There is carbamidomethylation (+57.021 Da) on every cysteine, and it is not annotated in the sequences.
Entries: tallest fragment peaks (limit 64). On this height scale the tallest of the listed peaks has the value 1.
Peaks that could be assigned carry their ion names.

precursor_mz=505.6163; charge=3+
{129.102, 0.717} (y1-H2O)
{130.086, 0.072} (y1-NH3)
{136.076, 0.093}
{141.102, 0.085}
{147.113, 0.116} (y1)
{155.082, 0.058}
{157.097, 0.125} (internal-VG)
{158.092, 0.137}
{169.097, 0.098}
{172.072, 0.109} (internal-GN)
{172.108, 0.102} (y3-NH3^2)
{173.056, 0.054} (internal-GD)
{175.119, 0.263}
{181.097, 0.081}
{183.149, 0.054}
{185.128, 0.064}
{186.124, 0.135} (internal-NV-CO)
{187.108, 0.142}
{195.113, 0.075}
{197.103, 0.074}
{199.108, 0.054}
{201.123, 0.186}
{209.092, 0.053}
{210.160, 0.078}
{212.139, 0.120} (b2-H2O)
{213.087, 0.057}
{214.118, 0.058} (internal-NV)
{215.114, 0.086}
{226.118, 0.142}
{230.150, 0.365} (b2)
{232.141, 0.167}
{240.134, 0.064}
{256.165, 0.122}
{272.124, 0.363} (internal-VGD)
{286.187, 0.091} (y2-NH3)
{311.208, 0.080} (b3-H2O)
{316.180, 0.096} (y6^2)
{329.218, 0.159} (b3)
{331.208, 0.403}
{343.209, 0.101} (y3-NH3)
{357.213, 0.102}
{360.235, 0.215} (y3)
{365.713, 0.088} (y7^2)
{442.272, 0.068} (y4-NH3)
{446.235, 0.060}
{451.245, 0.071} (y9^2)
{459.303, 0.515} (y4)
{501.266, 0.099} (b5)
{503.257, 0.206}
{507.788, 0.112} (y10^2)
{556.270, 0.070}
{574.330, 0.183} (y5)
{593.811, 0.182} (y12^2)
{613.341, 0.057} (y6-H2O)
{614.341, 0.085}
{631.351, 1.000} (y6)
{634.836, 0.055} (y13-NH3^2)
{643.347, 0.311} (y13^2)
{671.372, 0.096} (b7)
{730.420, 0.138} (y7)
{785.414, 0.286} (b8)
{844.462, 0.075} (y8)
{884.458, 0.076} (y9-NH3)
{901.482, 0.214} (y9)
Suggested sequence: TKVGDIGNVGDVGRK
Assignment confidence: firm, 99%
Modifications: none | Elemental formula: C63H111N21O22 | Calculated monoisotopic mass: 1513.8213 Da | Backbone bonds with an ion: 11 of 14 | From protein: Uncharacterized protein (MGAL_10B077658, A0A8B6E5V0) | Protein positions: 116-130 | Organism: Mytilus galloprovincialis | Residues whose order the peaks leave open: T1-K2, G4-D5, G13-R14

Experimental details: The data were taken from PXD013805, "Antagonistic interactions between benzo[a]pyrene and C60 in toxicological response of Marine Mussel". The analysed material came from Mytilus galloprovincialis. Experimental condition: material: digestive gland. Protein cleavage by trypsin. Analysis was carried out on LTQ Orbitrap Velos.